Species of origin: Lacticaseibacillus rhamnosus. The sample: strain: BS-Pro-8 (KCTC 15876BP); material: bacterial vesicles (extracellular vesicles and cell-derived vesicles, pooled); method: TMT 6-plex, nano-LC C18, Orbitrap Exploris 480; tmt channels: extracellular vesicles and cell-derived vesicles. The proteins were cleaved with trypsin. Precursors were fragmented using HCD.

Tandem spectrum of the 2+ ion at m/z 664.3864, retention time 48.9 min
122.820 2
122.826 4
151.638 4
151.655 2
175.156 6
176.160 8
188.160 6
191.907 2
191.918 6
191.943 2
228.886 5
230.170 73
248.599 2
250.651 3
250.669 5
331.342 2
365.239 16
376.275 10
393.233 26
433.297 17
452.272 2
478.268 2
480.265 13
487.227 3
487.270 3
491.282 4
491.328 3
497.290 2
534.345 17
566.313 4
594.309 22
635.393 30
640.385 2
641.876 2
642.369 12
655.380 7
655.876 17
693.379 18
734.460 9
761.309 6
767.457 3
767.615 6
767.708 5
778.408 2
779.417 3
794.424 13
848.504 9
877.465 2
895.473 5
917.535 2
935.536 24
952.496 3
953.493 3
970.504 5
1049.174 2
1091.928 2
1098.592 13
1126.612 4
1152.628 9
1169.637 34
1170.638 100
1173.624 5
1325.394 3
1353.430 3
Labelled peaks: y1 +K[+229.1629] = 376.275, y2 +G = 433.297, y3 +T = 534.345, y4 +T = 635.393, y5 +V = 734.460, y6 +N = 848.504, y7 +S = 935.536, b1 +[+229.1629]-Y = 393.233, b2 +S = 480.265, b3 +N = 594.309, b4 +V = 693.379, b5 +T = 794.424, b6 +T = 895.473, b7 +G = 952.496, b6-H2O = 877.465, a1 = 365.239, a2 = 452.272, a3 = 566.313, prec-H2O++ = 655.380, prec-NH3++ = 655.876, cleaved tag = 230.170, b7 isotope = 953.493
Candidates:
  [+229.1629]-YSNVTTGK[+229.1629] (99%)
Calculated monoisotopic mass: 1326.7549 Da
Backbone bonds with an ion: 7 of 7
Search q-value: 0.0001
Taxon: Lacticaseibacillus rhamnosus
Order taken from the database: none